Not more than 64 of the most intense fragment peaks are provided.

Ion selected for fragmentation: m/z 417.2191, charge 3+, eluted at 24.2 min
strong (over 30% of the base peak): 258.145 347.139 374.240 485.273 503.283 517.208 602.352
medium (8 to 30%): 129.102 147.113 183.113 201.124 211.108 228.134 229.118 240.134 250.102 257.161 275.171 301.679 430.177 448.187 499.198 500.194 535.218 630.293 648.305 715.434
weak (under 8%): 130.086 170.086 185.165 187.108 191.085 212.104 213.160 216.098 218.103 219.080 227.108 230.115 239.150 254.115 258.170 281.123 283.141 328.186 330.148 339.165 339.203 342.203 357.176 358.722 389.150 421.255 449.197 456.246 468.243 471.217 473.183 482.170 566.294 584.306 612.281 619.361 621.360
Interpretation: M(ox)AQTSLVEVQK
Match probability: 99%
Modifications: oxidation on M1
Chemical formula: C52H92N14O19S
Theoretical neutral mass: 1248.6384 Da
Protein match: Testis-expressed protein 13A (TEX13A, Q9BXU3)
Location: 131-141
Residues whose order the peaks leave open: M1-A2
Identified fragments: 129.102 [y1-H2O] | 130.086 [y1-NH3] | 147.113 [y1] | 183.113 [internal SL-H2O] | 185.165 [internal LV-CO] | 191.085 [a2] | 201.124 [internal SL] | 211.108 [internal VE-H2O] | 212.104 [internal QT-H2O] | 213.160 [internal LV] | 219.080 [b2] | 228.134 [internal VQ] | 229.118 [internal VE] | 230.115 [internal QT] | 257.161 [y2-H2O] | 258.145 [y2-NH3] | 275.171 [y2] | 283.141 [b3-CH4SO] | 301.679 [y5^2] | 328.186 [internal VEV] | 339.165 [internal EVQ-H2O] | 342.203 [internal LVE] | 347.139 [b3] | 357.176 [internal EVQ] | 374.240 [y3] | 430.177 [b4-H2O] | 448.187 [b4] | 456.246 [internal VEVQ] | 471.217 [b5-CH4SO] | 485.273 [y4-H2O] | 503.283 [y4] | 517.208 [b5-H2O] | 535.218 [b5] | 584.306 [b6-CH4SO] | 602.352 [y5] | 630.293 [b6-H2O] | 648.305 [b6] | 715.434 [y6]

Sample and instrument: This sample is of Homo sapiens origin. Protease: trypsin. Fragmentation mode: HCD.